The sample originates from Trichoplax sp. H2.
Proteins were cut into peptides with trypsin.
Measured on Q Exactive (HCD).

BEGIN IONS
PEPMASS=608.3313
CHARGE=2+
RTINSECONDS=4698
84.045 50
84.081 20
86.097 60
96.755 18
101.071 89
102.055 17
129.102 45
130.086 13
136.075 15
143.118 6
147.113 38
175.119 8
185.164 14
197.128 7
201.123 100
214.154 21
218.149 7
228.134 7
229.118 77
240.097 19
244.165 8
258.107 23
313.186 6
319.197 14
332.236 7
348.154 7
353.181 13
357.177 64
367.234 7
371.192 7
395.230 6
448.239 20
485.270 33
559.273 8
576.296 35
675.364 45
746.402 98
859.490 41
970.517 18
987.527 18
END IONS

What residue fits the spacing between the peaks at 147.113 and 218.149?
Gap of 71.036 observed, consistent with residue mass 71.037 for alanine (A).

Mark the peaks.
[(147.113, "y1"), (218.149, "y2"), (319.197, "y3"), (448.239, "y4"), (576.296, "y5"), (675.364, "y6"), (746.402, "y7"), (859.490, "y8"), (229.118, "b2"), (357.177, "b3"), (129.102, "y1-H2O"), (130.086, "y1-NH3"), (559.273, "y5-NH3"), (970.517, "y9-NH3"), (485.270, "y9-H2O^2+"), (201.123, "a2"), (228.134, "VQ internal"), (240.097, "EQ-H2O internal"), (258.107, "EQ internal"), (313.186, "QLA internal"), (353.181, "EQL-H2O internal"), (371.192, "EQL internal"), (84.045, "imm. E-H2O"), (84.081, "imm. K-NH3"), (86.097, "imm. L/I"), (101.071, "imm. Q"), (102.055, "imm. E")]

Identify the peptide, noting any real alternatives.
- VEQLAVQETAK: 99%

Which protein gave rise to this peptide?
EF-hand domain-containing protein (TRIADDRAFT_51942, B3RLA9, Trichoplax adhaerens), residues 32 to 42.

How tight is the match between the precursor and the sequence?
The theoretical value, m/z 608.3326, yields a relative error of -2.2 ppm.